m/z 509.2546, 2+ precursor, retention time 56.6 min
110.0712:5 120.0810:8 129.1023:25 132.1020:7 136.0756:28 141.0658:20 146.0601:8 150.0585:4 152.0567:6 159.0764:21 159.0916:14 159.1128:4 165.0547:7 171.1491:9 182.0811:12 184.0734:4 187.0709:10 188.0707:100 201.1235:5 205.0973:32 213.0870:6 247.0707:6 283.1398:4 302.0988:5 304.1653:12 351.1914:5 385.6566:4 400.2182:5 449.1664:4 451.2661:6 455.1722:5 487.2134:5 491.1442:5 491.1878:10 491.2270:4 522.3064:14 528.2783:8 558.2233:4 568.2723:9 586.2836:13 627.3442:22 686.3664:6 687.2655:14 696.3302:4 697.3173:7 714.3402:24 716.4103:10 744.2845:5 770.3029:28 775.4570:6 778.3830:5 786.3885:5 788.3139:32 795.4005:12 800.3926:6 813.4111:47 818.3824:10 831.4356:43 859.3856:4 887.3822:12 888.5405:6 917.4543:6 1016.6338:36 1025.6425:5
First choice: GEDGKVQVW, almost certain
PTMs: none
Calculated monoisotopic mass: 1016.4927 Da
Error: +1.9 ppm
What each peak is:
110.0712 5 ?
120.0810 8 ?
129.1023 25 ?
132.1020 7 ?
136.0756 28 ?
141.0658 20 ?
146.0601 8 ?
150.0585 4 ?
152.0567 6 ?
159.0764 21 a2
159.0916 14 imm(W)
159.1128 4 ?
165.0547 7 ?
171.1491 9 ?
182.0811 12 ?
184.0734 4 ?
187.0709 10 b2
188.0707 100 ?
201.1235 5 ?
205.0973 32 y1
213.0870 6 ?
247.0707 6 ?
283.1398 4 ?
302.0988 5 b3
304.1653 12 y2
351.1914 5 ?
385.6566 4 ?
400.2182 5 int. DGKV
449.1664 4 ?
451.2661 6 ?
455.1722 5 ?
487.2134 5 b5
491.1442 5 ?
491.1878 10 ?
491.2270 4 ?
522.3064 14 ?
528.2783 8 ?
558.2233 4 ?
568.2723 9 b6-H2O
586.2836 13 b6
627.3442 22 ?
686.3664 6 ?
687.2655 14 ?
696.3302 4 b7-H2O
697.3173 7 b7-NH3
714.3402 24 b7
716.4103 10 y6
744.2845 5 ?
770.3029 28 ?
775.4570 6 ?
778.3830 5 ?
786.3885 5 ?
788.3139 32 ?
795.4005 12 b8-H2O
800.3926 6 ?
813.4111 47 b8
818.3824 10 ?
831.4356 43 y7
859.3856 4 ?
887.3822 12 ?
888.5405 6 ?
917.4543 6 ?
1016.6338 36 ?
1025.6425 5 ?

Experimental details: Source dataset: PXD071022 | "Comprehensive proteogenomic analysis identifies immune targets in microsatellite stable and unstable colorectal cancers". Sample organism: Homo sapiens. Sample details: material: primary tumor tissue (rectum); clinical group: rectum adenocarcinoma; extract: HLA class I peptides (W6/32 immunoprecipitation). Sample preparation did not include digestion with a protease. The experiment used Orbitrap Ascend as its mass spectrometer.